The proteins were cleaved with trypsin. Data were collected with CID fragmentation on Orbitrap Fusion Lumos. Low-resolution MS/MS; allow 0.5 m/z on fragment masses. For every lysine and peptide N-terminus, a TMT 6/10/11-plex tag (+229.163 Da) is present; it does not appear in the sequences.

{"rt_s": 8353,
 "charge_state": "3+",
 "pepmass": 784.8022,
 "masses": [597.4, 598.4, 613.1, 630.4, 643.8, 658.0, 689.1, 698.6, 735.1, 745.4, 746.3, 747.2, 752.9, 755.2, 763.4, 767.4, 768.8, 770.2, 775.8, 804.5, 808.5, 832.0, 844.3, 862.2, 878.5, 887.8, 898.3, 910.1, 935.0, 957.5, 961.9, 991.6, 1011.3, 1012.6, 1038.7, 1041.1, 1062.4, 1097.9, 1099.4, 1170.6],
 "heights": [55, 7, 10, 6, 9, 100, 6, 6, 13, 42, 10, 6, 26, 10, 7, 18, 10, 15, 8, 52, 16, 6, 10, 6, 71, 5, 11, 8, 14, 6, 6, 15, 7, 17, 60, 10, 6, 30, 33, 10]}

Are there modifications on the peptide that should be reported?
Negative.

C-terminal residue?
Residue: arginine (R).

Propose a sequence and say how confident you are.
VTAEDVLKPGTADILVPR
Conf.: 0.99

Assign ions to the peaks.
597.4 (y5), 598.4 (y5 13C), 630.4 (b4), 658.0 (b8²⁺), 698.6 (y11²⁺), 735.1 (b10²⁺), 745.4 (b5), 746.3 (b5 13C), 755.2 (y12²⁺), 804.5 (y13²⁺), 844.3 (b6), 862.2 (y14²⁺), 878.5 (b13²⁺), 935.0 (b14²⁺), 957.5 (b7), 961.9 (y16²⁺), 991.6 (b15²⁺), 1012.6 (y17²⁺), 1038.7 (y10), 1041.1 (b16²⁺)

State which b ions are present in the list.
b4, b5, b6, b7, b8, b10, b13, b14, b15 and b16.

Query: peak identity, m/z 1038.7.
Assignment for m/z 1038.7: y10, i.e. the last 10 residues (PGTADILVPR), charge 1+.

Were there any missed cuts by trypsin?
None.

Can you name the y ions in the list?
y5, y10, y11, y12, y13, y14, y16 and y17.